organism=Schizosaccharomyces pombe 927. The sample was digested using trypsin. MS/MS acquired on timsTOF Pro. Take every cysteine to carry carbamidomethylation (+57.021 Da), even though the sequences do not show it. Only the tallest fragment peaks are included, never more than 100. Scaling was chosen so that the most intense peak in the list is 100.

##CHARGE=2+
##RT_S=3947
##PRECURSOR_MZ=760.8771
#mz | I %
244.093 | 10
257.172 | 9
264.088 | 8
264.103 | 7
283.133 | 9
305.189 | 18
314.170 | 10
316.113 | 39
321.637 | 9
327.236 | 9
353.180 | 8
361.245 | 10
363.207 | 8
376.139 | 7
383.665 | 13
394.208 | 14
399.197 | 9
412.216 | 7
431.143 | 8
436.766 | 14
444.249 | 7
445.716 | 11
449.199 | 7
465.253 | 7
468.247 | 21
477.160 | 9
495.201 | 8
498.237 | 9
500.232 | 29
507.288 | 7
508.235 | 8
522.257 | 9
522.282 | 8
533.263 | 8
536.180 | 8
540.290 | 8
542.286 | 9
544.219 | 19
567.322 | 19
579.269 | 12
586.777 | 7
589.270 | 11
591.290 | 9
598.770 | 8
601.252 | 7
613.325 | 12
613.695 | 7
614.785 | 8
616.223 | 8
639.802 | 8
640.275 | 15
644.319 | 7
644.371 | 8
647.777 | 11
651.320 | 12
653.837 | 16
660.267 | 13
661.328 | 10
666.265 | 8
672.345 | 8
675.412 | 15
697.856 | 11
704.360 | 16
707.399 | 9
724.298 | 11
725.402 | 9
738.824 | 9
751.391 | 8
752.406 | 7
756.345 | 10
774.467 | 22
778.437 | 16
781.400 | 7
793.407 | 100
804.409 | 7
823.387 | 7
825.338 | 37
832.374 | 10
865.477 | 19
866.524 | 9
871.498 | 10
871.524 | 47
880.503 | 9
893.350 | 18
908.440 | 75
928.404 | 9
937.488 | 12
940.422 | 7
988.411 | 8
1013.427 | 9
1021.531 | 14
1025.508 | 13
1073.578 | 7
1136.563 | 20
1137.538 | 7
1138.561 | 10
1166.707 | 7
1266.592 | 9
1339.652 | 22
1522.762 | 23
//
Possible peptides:
* AIAEDLDPEVYGTK 90%
Calculated monoisotopic mass: 1519.7406 Da; Explained intensity: 24%; Protein match: tRNA (guanine(26)-N(2))-dimethyltransferase (trm1, Q9P804); Location: 383-396; Organism: Schizosaccharomyces pombe; Measured neutral mass: 1519.740 Da
Fragment annotation: {"y7": 793.41, "y8": 908.44, "b5": 500.23, "y4": 468.25, "y10": 1136.56, "y5": 567.32, "y3": 305.19, "y9": 1021.53, "b6": 613.33, "y8-H2O²⁺": 445.72}